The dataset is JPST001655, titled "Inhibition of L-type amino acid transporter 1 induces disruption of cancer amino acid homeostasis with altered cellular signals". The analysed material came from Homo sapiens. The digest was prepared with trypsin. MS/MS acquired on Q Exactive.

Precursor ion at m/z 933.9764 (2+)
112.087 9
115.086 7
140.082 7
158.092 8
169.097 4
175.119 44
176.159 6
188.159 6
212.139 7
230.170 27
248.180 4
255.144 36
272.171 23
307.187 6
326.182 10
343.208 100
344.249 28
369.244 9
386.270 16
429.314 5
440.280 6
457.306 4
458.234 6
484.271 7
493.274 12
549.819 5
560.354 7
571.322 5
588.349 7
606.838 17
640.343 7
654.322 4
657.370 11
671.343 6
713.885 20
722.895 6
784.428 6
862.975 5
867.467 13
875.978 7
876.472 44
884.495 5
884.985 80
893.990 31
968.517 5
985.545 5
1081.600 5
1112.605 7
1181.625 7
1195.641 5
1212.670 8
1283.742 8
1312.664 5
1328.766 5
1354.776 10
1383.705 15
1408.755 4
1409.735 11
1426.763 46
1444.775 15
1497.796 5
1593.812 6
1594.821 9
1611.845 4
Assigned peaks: 343.208 = y3, 884.985 = p-H3PO4^2, 1426.763 = b11-H3PO4, 175.119 = y1, 255.144 = y2-NH3, 230.170 = tag ion, 272.171 = y2, 713.885 = b11-H3PO4^2, 606.838 = b9-H3PO4^2, 386.270 = b1, 1383.705 = y13-H3PO4, 867.467 = y8-H2O, 493.274 = b7-H3PO4^2, 657.370 = b4-H3PO4, 326.182 = y3-NH3, 112.087 = imm R-NH3, 158.092 = y1-NH3, 1212.670 = b9-H3PO4, 1112.605 = y10, 560.354 = a3, 1181.625 = y11-H3PO4, 588.349 = b3, 440.280 = b2-NH3, 784.428 = y7, 671.343 = y6, 458.234 = y4, 429.314 = a2, 571.322 = b3-NH3, 985.545 = b7-H3PO4, 549.819 = b8-H3PO4^2, 884.495 = b6-H3PO4, 1312.664 = y12-H3PO4, 1497.796 = b12-H3PO4, 457.306 = b2, 654.322 = y6-NH3, 169.097 = internal-AP
Candidates:
1. [TMT6plex]-RAMS[Phospho]LNTLNVDAPR, fair
2. [TMT6plex]-RAMSLNT[Phospho]LNVDAPR, speculative